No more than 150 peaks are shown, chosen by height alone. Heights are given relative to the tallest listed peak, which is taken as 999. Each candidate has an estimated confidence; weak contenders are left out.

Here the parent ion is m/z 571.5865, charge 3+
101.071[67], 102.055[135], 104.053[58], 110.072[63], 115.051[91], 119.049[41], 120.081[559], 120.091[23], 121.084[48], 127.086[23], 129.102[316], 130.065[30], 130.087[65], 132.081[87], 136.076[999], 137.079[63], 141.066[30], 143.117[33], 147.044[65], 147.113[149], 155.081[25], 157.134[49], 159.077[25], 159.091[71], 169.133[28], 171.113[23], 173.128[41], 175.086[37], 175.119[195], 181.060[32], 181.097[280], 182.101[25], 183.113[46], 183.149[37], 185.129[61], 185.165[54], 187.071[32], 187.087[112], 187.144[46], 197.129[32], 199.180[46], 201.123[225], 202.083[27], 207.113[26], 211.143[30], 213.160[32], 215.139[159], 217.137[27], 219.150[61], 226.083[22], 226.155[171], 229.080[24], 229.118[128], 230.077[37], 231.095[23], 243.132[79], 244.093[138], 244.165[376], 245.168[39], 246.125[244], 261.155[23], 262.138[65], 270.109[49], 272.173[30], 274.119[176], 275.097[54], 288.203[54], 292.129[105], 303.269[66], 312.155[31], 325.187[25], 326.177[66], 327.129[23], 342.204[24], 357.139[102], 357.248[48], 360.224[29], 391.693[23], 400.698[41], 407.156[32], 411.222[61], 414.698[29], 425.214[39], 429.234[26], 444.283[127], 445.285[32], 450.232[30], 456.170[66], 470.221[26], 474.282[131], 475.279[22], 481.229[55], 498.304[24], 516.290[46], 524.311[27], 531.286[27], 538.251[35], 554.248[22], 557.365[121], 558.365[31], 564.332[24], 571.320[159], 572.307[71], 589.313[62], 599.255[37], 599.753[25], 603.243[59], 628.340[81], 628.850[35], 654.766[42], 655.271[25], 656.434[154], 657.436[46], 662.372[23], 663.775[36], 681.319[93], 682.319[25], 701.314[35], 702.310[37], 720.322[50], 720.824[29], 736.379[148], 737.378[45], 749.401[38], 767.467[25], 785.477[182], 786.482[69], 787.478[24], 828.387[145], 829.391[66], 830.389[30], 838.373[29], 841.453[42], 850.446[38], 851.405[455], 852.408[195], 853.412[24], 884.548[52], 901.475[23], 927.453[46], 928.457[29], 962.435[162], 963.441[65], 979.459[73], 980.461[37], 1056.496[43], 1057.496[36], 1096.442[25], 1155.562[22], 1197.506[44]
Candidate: SWIETEEHYFEDK 99%
Elemental formula: C78H105N17O27
Calculated monoisotopic mass: 1711.7366 Da
Error: +0.6 ppm
Matched intensity: 30%
Organism: Homo sapiens
Order not fixed by the main ion series: S1-W2, T5-E7, F10-E11
Fragment ions: [(102.055, "Imm-E"), (110.072, "Imm-H"), (120.081, "Imm-F"), (121.084, "Imm-F isotope"), (129.102, "y(1)-18"), (130.087, "y(1)-17"), (136.076, "Imm-Y"), (137.079, "Imm-Y isotope"), (147.113, "y(1)"), (159.091, "Imm-W"), (187.087, "y(3)-18(2+)"), (246.125, "a(2)"), (262.138, "y(2)"), (274.119, "b(2)"), (538.251, "y(4)"), (599.255, "y(9)(2+)"), (599.753, "y(9)(2+) isotope"), (654.766, "y(10)-18(2+)"), (655.271, "y(10)-18(2+) isotope"), (663.775, "y(10)(2+)"), (701.314, "y(5)"), (720.322, "y(11)(2+)"), (720.824, "y(11)(2+) isotope"), (838.373, "y(6)"), (1197.506, "y(9)")]
Probably co-isolated: YQDFDWLR, charge 2, m/z 571.77; its peaks: y(1) 175.119, y(2) 288.203, b(2) 292.129, b(3) 407.156, y(3) 474.282, y(4) 589.313, y(5) 736.379, y(6) 851.405, y(7) 979.459

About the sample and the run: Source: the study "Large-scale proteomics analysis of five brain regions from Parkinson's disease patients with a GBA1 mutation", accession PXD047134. Sample origin: Homo sapiens. Recorded for this sample: material: brain tissue; clinical group: idiopathic Parkinson's disease. Digestion of the proteins employed trypsin. Peptides were fragmented with HCD and the spectra were recorded on Q Exactive HF.